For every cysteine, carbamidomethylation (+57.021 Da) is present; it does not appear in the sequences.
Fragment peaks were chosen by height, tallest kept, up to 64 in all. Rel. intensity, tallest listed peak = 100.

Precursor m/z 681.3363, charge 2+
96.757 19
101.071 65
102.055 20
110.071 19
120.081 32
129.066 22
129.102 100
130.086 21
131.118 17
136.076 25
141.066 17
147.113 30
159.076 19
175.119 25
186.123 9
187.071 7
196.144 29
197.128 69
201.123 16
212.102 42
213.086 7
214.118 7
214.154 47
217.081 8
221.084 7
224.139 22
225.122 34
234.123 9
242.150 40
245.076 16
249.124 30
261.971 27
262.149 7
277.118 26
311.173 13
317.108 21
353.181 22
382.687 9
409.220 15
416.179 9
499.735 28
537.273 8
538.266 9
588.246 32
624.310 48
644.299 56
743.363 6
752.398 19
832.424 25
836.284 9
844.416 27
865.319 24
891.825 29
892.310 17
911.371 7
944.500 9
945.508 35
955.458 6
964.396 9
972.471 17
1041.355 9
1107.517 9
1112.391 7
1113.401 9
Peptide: EFLQTVPENER - 99%
PTMs: none
Elemental formula: C59H92N16O21
Mass error: -3.1 ppm
Backbone bonds with an ion: 6 of 10
Order not shown by the fragments: E1-F2, P7-E10
What each peak is: 101.071 [Imm-Q], 102.055 [a1+], 120.081 [Imm-F], 175.119 [y1+], 249.124 [a2+], 277.118 [b2+], 644.299 [y5+], 743.363 [y6+], 844.416 [y7+], 955.458 [y8-NH3+], 972.471 [y8+]

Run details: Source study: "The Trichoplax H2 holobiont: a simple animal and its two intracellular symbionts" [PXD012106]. Sampled organism(s): Trichoplax sp. H2. Sample details: material: whole animals. Cleavage enzyme: trypsin. Mass spectrometer: Q Exactive. Fragmentation method: HCD.